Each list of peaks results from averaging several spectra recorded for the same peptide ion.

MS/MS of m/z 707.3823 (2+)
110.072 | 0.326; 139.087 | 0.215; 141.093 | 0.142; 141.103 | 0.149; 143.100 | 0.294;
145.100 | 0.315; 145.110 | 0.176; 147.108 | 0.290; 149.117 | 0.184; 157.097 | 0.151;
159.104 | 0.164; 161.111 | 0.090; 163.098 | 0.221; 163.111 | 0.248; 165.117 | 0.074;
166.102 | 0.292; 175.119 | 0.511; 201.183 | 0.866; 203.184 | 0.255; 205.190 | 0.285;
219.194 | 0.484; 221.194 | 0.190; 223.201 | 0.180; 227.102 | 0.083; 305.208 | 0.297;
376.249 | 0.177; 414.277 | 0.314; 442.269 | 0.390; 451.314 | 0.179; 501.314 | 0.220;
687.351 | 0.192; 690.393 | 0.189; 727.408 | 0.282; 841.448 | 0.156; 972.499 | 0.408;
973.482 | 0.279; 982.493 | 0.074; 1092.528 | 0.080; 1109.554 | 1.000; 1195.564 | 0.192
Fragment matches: 110.072 immonium H | 175.119 y1 | 305.208 whole tag | 414.277 a1 | 442.269 b1 | 501.314 y4 | 687.351 b3 | 727.408 y6 | 841.448 y7 | 972.499 y8
Interpretation: [iTRAQ8plex]-HMNPELVNR [99%]
PTMs: an iTRAQ 8-plex tag on the N-terminus
Monoisotopic mass: 1412.7501 Da
Intensity explained: 29%
Backbone bonds with an ion: 5 of 8
Protein match: Macrodomain Ter protein (matP, P0A8N0)
Residues: 61-69
Organism: Escherichia coli
Residues whose order the peaks leave open: P4-E5, L6-N8

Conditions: Sample source (organism): Escherichia coli. MS/MS fragmentation: HCD.